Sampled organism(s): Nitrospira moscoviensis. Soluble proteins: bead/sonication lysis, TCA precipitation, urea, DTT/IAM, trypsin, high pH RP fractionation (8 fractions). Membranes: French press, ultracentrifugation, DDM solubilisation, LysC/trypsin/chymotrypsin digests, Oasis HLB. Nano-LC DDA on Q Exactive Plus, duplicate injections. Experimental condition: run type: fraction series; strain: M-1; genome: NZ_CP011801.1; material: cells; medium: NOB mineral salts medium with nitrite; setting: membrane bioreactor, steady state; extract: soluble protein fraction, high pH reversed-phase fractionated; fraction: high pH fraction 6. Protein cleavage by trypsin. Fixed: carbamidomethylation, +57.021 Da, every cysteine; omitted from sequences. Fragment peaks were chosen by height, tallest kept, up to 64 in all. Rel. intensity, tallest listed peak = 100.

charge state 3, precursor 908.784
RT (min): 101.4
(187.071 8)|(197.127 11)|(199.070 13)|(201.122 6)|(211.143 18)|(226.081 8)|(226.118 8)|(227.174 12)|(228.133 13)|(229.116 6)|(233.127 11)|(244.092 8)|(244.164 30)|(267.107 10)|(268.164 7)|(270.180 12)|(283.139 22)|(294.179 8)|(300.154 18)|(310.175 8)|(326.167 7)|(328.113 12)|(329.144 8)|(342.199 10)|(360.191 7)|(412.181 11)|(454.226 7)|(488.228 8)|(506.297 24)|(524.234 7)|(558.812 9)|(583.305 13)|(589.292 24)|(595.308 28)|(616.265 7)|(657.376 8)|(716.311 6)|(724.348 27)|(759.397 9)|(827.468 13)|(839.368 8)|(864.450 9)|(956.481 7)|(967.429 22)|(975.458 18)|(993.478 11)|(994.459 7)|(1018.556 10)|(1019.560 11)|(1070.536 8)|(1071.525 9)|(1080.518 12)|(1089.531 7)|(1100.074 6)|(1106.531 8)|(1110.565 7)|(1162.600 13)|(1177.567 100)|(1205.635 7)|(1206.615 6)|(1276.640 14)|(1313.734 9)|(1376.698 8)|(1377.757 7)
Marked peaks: y4 = 595.308, y5 = 724.348, y6 = 839.368, y8 = 967.429, y9 = 1080.518, y10 = 1177.567, y10++ = 589.292, y11 = 1276.640, y19++ = 1100.074, b2 = 244.092, b2-H2O = 226.081, int PLG = 268.164, int PGQ = 283.139, int PGQE = 412.181, int PLGAD = 454.226
Match: ENPGQEFGLYTLVVPLGADEPWHR (good, 90%)
Modified residues: none
Elemental formula: C125H182N32O37
Calculated mass: 2723.3344 Da
Organism: Nitrospira moscoviensis
Order taken from the database: E1-N2, P3-Q5, E6-V13, G17-A18, P21-R24